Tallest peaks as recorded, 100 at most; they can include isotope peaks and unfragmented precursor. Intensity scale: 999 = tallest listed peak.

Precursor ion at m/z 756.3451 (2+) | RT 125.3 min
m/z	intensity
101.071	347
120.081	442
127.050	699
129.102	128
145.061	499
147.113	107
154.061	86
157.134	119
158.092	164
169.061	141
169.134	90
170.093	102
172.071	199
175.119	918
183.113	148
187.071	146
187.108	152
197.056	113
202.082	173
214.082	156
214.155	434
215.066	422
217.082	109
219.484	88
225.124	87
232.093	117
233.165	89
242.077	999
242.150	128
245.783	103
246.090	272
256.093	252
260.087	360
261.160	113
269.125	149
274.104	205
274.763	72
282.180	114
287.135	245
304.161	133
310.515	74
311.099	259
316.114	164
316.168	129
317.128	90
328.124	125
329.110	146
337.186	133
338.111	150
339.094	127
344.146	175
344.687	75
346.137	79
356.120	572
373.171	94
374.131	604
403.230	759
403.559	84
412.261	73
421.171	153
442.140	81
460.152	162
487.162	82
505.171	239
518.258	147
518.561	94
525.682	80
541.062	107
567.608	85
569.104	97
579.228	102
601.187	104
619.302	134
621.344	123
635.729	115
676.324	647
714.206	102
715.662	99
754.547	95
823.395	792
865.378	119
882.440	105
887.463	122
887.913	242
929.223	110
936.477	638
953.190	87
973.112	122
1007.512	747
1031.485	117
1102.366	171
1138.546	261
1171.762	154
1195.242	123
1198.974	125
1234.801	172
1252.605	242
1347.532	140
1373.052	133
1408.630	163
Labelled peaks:
175.119 y(1)
304.161 y(2)
403.230 y(3)
518.258 y(4)
619.302 y(5)
676.324 y(6)
823.395 y(7)
936.477 y(8)
1007.512 y(9)
1138.546 y(10)
1252.605 y(11)
260.087 b(2)
374.131 b(3)
505.171 b(4)
158.092 y(1)-NH3
287.135 y(2)-NH3
242.077 b(2)-H2O
356.120 b(3)-H2O
487.162 b(4)-H2O
145.061 a(1)
232.093 a(2)
346.137 a(3)
202.082 int(SN)
217.082 int(TD)
233.165 int(LF-CO)
246.090 int(NM)
256.093 int(GTD-H2O)
261.160 int(LF)
274.104 int(GTD)
316.168 int(MAL)
317.128 int(NMA)
344.146 int(DVE)
373.171 int(GTDV)
421.171 int(FGTD)
120.081 Imm-F
Peptide matches:
  [Carbamidomethyl]-DSNMALFGTDVER (confidence 0.60)
  D[Carbamidomethyl]SNMALFGTDVER (confidence 0.10)
Too few site-determining ions to place the modification firmly.

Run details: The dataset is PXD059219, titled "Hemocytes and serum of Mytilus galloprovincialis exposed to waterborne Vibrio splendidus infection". Species: Mytilus galloprovincialis. Conditions of this sample: run type: fraction series; material: hemocytes; tmt mix: 5 control and 5 Vibrio splendidus infected pools; fraction: high pH fraction 1. Peptides were generated by digestion with trypsin. The experiment used LTQ Orbitrap Elite as its mass spectrometer.